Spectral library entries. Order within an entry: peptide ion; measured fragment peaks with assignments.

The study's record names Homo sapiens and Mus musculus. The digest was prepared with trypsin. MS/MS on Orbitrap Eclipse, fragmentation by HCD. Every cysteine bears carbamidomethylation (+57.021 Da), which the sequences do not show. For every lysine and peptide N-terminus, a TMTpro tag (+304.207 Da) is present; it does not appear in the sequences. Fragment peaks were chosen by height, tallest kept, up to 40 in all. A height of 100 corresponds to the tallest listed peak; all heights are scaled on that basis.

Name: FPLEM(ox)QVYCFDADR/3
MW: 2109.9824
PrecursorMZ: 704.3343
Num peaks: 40
120.081 28 imm(F)
136.076 14 imm(Y)
158.092 5 y1-NH3
165.069 8
175.119 31 y1
181.097 6 y3^2
181.477 21
212.103 8
213.087 5
234.124 5
246.156 6
259.075 11 int. EM(ox)-H2O
263.103 6 int. FD
275.172 10
276.101 10 int. M(ox)Q
277.085 6 int. EM(ox)
305.215 18 intact tag
324.102 6 int. YC
361.183 27 y3
376.288 9
404.283 31
423.134 6 int. CFD
424.288 16 a1
446.267 8
451.320 10
452.283 100 b1
476.210 7 y4
503.352 40
602.420 34
623.279 11 y5
634.425 11 a3
662.420 41 b3
673.457 17
783.309 17 y6
791.462 37 b4
802.500 9
803.502 13
917.544 7
946.372 43 y7
1045.440 12 y8
Match confidence: almost certain, 99%

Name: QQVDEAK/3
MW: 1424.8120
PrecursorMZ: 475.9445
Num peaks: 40
136.076 7
173.092 6
181.473 10
181.480 7
183.113 13
185.056 5
203.143 9
215.103 6 int. VD
217.082 9 int. DE-CO
217.140 13
225.653 5
230.170 7
233.180 9
245.077 12 int. DE
281.169 4
299.680 15
305.214 39 intact tag
308.193 5
322.241 14
376.251 10
388.288 8
405.278 14 a1
432.270 4
433.273 100 b1
450.299 27
451.320 67 y1
520.305 4
522.357 35 y2
533.337 16 a2
544.304 4 b2-NH3
561.331 76 b2
575.391 5
591.341 4
632.409 8 a3
633.389 7 y3-H2O
637.384 5
651.399 11 y3
660.399 7 b3
766.425 12 y4
775.426 13 b4
Match confidence: almost certain, 99%